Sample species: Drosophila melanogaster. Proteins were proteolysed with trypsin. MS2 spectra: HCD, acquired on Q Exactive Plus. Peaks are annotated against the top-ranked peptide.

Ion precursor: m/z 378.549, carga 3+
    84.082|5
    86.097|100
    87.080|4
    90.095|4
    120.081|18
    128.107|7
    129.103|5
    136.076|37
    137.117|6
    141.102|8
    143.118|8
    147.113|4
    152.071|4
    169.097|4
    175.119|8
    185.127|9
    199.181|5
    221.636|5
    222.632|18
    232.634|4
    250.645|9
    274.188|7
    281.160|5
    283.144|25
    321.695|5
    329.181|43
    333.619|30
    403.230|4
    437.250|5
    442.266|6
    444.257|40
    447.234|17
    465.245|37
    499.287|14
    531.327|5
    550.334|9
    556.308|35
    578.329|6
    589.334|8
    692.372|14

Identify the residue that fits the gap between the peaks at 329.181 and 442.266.
The separation is 113.085, consistent with leucine or isoleucine (L/I) at residue mass 113.084.

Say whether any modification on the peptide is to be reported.
Yes, this peptide has a heavy SILAC label on R1 and a heavy SILAC label on R12.

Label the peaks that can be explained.
86.097 imm. L/I | 185.127 y1 | 221.636 y4(2+) | 281.160 b3 | 329.181 y3 | 403.230 b9(2+) | 437.250 a5 | 442.266 y4 | 447.234 b5-H2O | 465.245 b5 | 499.287 y5 | 550.334 a6 | 556.308 y6 | 578.329 b6 | 692.372 b8

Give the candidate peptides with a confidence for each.
1) R(+10.01)GGPSLGGIGSR(+10.01) (prob. 99%)

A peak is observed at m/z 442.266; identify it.
The peak at m/z 442.266 belongs to y4, i.e. the last 4 residues (IGSR), charge 1+.

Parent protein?
Coatomer subunit delta (deltaCOP, Q9W555), residues 176 to 187 (other genes whose proteins hold it: 1).

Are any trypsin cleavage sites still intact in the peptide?
The peptide contains none.

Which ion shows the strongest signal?
m/z 86.097 is assigned as imm. L/I, that is, the immonium ion of leucine or isoleucine.